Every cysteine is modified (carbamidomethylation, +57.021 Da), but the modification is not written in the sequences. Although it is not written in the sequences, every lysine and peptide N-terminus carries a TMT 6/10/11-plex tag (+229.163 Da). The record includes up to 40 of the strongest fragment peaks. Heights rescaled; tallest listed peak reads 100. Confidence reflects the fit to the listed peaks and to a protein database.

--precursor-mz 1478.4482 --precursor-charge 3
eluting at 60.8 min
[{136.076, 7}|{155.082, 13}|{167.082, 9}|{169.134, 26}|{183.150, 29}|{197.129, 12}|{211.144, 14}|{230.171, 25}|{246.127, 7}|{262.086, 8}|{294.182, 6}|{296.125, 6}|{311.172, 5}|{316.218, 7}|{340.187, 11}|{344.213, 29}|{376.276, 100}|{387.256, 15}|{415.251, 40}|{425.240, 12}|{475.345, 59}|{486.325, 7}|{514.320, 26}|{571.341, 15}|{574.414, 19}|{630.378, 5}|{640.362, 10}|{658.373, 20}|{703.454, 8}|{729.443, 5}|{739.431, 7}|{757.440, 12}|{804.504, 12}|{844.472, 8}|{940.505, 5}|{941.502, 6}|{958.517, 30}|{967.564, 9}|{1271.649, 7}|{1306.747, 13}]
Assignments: y1 +K (376.276) | y2 +V (475.345) | y3 +V (574.414) | y4 +E (703.454) | y5 +T (804.504) | y6 +Y (967.564) | y9 +PLE (1306.747) | b1 +N (344.213) | b2 +A (415.251) | b3 +V (514.320) | b4 +G (571.341) | b5 +S (658.373) | b6 +V (757.440) | b7 +S (844.472) | b8 +N (958.517) | b11 +PSE (1271.649) | b5-H2O (640.362) | b6-H2O (739.431) | b8-H2O (940.505) | a1 (316.218) | a2 (387.256) | a3 (486.325) | a5 (630.378) | a6 (729.443) | internal-GP (155.082) | internal-PV-CO (169.134) | internal-PI-CO (183.150) | internal-PV (197.129) | internal-PI (211.144) | internal-TC (262.086) | internal-GGPV (311.172) | internal-PLE (340.187) | internal-PVID (425.240) | Y immonium (136.076) | intact tag (230.171) | b8-H2O M+1 (941.502)
Interpretation: NAVGSVSNPSEVVGPITCIDSYGGPVIDLPLEYTEVVK
P(correct): 90%
Precursor mass error: +2.2 ppm
Matched intensity: 96%
Cleavages seen: 16 of 37
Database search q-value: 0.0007
Protein's organism: Mus musculus
Measured neutral mass: 4432.323 Da
Order not fixed by the main ion series: P9-E11, V12-L29, P30-E32

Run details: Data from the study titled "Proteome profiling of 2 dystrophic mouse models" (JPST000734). The material is from Mus musculus. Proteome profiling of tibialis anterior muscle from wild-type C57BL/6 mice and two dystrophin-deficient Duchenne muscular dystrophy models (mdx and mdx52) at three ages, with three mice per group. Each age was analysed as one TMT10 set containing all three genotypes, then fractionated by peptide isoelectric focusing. Conditions of this sample: strain: C57BL/6 background; material: tibialis anterior muscle; health: mixed: healthy and Duchenne muscular dystrophy models; time: 80 weeks of age; multiplexed genotypes: wild type, mdx, mdx52 (3 mice each); fraction: IEF fraction 01. Digestion enzyme: trypsin. These are HCD spectra acquired on Q Exactive.